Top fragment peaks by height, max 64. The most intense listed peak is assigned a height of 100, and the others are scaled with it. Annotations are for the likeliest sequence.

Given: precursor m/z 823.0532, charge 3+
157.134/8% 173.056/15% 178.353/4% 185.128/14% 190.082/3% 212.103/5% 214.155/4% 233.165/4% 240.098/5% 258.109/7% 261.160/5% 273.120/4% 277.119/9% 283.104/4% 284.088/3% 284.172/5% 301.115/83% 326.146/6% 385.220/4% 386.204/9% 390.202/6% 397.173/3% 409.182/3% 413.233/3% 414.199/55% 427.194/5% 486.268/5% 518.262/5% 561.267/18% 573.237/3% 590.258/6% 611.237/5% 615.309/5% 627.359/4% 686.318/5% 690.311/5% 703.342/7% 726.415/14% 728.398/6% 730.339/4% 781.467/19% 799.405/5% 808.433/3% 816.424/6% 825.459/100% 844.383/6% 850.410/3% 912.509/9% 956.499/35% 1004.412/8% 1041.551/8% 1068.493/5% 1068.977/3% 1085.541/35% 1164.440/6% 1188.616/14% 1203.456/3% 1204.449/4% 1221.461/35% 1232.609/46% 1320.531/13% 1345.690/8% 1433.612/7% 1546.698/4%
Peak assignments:
m/z 284.172: y2
m/z 385.220: y3
m/z 486.268: y4
m/z 615.309: y5
m/z 730.339: y6
m/z 844.383: y7
m/z 1004.412: y8
m/z 1164.440: y9
m/z 1221.461: y10
m/z 611.237: y10++
m/z 1320.531: y11
m/z 1433.612: y12
m/z 1546.698: y13
m/z 185.128: b2
m/z 1203.456: y10-H2O
m/z 1204.449: y10-NH3
m/z 157.134: a2
ID: LAFPNNTYLLVGC[+57.0215]C[+57.0215]NDETTHK
Conf.: 0.99
Runners-up: none
PTMs: carbamidomethylation on C13 and carbamidomethylation on C14
Precursor error: +2.8 ppm
Cleavages seen: 13 of 20
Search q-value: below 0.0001
Residues the ladder does not order: L1-A2, F3-Y8, H20-K21

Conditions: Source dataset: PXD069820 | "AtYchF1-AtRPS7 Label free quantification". The biological material was derived from Arabidopsis thaliana. Recorded for this sample: material: whole seedlings; time: 11 days old. Digestion enzyme: trypsin. The measurements used Orbitrap Fusion Lumos as the mass spectrometer and HCD for fragmentation.